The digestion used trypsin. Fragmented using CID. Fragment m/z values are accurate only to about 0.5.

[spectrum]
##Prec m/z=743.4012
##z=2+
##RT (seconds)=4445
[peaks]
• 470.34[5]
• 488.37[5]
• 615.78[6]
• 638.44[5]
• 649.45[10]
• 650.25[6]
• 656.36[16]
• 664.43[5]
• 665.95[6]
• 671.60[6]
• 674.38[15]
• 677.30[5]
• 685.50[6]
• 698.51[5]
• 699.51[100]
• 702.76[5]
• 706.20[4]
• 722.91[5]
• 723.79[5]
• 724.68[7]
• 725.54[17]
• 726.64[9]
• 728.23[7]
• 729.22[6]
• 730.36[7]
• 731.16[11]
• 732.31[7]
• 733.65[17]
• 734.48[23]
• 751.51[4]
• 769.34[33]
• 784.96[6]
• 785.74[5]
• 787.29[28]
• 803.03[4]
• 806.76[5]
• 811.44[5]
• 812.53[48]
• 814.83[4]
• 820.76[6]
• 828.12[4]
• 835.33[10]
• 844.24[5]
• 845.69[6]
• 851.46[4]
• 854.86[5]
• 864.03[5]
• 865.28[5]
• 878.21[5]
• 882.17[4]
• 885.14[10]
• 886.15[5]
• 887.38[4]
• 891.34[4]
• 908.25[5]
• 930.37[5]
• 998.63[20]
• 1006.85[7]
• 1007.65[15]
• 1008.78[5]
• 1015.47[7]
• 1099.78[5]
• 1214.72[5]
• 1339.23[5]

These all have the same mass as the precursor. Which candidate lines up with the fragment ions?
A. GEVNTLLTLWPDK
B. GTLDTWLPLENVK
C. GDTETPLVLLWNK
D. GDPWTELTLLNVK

Candidate B. b and y ions with a match: 3 for A, 10 for B, 2 for C and 1 for D.

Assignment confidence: high, 99%
Peak identities: 470.34 = b(5)-H2O, 488.37 = b(5), 656.36 = b(6)-H2O, 664.43 = y(11)^2, 674.38 = b(6), 699.51 = y(6), 734.48 = p-H2O^2, 769.34 = b(7)-H2O, 812.53 = y(7), 998.63 = y(8), 1099.78 = y(9), 1214.72 = y(10)